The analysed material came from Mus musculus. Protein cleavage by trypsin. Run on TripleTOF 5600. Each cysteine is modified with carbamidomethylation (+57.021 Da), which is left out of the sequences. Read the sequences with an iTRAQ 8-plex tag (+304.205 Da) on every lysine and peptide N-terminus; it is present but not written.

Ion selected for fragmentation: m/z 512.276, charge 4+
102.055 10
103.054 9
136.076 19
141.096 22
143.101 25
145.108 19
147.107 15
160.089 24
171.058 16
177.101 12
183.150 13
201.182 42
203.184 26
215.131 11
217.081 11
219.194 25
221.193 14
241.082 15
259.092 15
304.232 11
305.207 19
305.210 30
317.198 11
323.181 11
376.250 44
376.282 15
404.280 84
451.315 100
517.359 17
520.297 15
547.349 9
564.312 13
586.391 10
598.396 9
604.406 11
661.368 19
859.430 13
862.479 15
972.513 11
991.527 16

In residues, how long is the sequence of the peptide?
The peptide has 12 residues.

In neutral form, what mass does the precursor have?
First m/z − 1.00728, then × 4: 2045.075 Da.

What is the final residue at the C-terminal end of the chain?
K (lysine).

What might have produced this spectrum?
* VLSEEEIDDNFK (very high, 99%)

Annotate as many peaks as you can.
102.055 = imm E | 305.210 = intact tag | 376.282 = a1 | 404.280 = b1 | 451.315 = y1 | 517.359 = b2 | 586.391 = b3-H2O | 598.396 = y2 | 604.406 = b3 | 862.479 = b5 | 991.527 = b6